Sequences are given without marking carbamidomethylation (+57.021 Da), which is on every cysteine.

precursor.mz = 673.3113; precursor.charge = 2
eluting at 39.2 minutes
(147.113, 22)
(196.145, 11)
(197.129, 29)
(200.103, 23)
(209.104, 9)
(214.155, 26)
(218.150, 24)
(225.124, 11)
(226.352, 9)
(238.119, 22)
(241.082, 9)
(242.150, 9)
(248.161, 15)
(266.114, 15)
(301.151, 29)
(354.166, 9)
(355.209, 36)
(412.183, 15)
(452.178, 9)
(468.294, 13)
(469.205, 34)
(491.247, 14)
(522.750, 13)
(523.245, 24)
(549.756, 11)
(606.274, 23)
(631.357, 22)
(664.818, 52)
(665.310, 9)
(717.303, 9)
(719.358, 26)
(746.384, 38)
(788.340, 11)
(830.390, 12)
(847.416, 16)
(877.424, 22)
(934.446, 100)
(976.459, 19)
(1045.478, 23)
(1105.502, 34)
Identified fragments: 147.113 (y1) | 218.150 (y2) | 355.209 (y3) | 468.294 (y4) | 631.357 (y5) | 746.384 (y6) | 877.424 (y7) | 934.446 (y8) | 412.183 (b4) | 469.205 (b5) | 1045.478 (y9-NH3) | 522.750 (y9-H2O++) | 523.245 (y9-NH3++) | 266.114 (b3-H2O) | 452.178 (b5-NH3) | 200.103 (int AQ) | 209.104 (int HA) | 301.151 (int TAQ)
Peptide candidates:
  (pyro)-QTAQGMDYLHAK [0.99]
Molecular formula: C58H88N16O19S; Precursor error: -3.9 ppm; Bonds covered: 8 of 11; Measured neutral mass: 1344.608 Da; Residues whose order the peaks leave open: Q1-Q4

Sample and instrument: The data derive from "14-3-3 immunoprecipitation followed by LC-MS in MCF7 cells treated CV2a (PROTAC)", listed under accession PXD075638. Origin (species): Homo sapiens. Sample conditions: strain: MCF7; material: cells; extract: pan-14-3-3 immunoprecipitation. The digest was prepared with trypsin. How were the spectra acquired? On Orbitrap Exploris 480, using HCD.